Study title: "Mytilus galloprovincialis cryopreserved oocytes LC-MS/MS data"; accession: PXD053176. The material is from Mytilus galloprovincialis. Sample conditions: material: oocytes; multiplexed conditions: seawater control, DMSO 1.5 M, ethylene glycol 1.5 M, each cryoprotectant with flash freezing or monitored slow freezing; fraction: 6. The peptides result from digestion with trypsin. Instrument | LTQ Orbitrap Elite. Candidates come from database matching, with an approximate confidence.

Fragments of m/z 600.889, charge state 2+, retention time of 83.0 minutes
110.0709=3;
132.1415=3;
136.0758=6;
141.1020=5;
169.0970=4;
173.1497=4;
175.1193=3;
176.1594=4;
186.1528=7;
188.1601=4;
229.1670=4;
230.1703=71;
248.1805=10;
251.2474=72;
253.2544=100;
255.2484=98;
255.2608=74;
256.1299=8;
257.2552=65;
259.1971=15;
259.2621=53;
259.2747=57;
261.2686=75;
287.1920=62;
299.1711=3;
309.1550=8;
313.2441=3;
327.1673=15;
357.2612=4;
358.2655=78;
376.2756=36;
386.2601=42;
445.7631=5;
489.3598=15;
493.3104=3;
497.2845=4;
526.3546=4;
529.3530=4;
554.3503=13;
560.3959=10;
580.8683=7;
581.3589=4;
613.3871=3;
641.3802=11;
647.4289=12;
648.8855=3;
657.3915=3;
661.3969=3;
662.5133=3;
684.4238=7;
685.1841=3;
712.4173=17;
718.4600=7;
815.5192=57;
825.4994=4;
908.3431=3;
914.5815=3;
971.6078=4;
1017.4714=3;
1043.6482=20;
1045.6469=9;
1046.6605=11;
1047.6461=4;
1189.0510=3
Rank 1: (tmt)-GVPASAIK(tmt)
Conf.: confident, 99%
Modified residues: a TMT 6/10/11-plex tag on the N-terminus and a TMT 6/10/11-plex tag on K8; Molecular formula: C49[13C]8H99N11[15N]2O14; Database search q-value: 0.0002; Source protein: H15 domain-containing protein (MGAL_10B067558, A0A8B6FYR2); Protein's organism: Mytilus galloprovincialis
Fragment annotation: 230.17 (intact tag); 256.13 (internal PAS); 259.20 (a1); 287.19 (b1); 327.17 (internal PASA); 358.27 (a2); 376.28 (y1); 386.26 (b2); 489.36 (y2); 526.35 (a4); 554.35 (b4); 560.40 (y3); 613.39 (a5); 641.38 (b5); 647.43 (y4); 684.42 (a6); 712.42 (b6); 718.46 (y5); 815.52 (y6); 825.50 (b7); 914.58 (y7)